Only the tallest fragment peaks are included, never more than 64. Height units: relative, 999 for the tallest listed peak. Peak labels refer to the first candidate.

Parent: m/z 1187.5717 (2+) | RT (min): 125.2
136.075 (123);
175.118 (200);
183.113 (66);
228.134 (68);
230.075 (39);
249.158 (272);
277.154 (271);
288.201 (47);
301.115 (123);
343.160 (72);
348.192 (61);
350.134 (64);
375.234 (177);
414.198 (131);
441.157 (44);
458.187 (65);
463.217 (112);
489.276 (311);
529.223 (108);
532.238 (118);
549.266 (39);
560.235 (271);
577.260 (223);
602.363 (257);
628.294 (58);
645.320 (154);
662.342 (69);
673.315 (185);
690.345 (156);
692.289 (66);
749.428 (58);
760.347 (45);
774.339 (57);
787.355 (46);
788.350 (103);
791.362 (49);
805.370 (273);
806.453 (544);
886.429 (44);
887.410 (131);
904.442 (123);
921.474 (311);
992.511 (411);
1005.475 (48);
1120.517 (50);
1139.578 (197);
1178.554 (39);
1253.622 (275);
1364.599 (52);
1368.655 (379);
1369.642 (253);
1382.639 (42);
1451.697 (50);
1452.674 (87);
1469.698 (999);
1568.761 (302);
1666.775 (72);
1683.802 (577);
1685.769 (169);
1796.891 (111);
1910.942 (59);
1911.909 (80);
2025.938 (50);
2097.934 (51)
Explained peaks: 175.12 y1, 288.20 y2, 375.23 y3, 489.28 y4, 602.36 y5, 749.43 y6, 806.45 y7, 921.47 y8, 992.51 y9, 1139.58 y10, 1253.62 y11, 1368.66 y12, 1469.70 y13, 1568.76 y14, 1683.80 y15, 1796.89 y16, 1910.94 y17, 2025.94 y18, 277.15 b2, 348.19 b3, 463.22 b4, 577.26 b5, 690.35 b6, 805.37 b7, 904.44 b8, 1005.48 b9, 1120.52 b10, 1452.67 b13, 1451.70 y13-18, 1666.78 y15-17, 560.24 b5-17, 673.32 b6-17, 787.36 b7-18, 788.35 b7-17, 886.43 b8-18, 887.41 b8-17, 1364.60 b12-17, 249.16 a2, 549.27 a5, 1178.55 precursor-17(2+), 228.13 internal-NL, 230.08 internal-DN, 301.12 internal-ADN, 343.16 internal-DNL, 350.13 internal-YAD, 414.20 internal-ADNL, 458.19 internal-DNLD, 136.08 imm(Y)
Leading candidate: IYADNLDVTDNFADGFLNSLR with an M+1 precursor
Assignment confidence: good, 90%
PTMs: none
Calculated monoisotopic mass: 2372.1285 Da
Matched intensity: 86%
Cleavages seen: 19 of 20

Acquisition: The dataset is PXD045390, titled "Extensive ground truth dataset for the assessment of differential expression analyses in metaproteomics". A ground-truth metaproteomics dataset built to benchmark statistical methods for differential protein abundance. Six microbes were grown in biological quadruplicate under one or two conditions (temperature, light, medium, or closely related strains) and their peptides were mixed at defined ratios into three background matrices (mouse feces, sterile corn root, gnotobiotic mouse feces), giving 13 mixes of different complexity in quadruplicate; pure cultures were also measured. For digestion, trypsin was used. Note that the data were acquired on Orbitrap Exploris 480 with HCD fragmentation.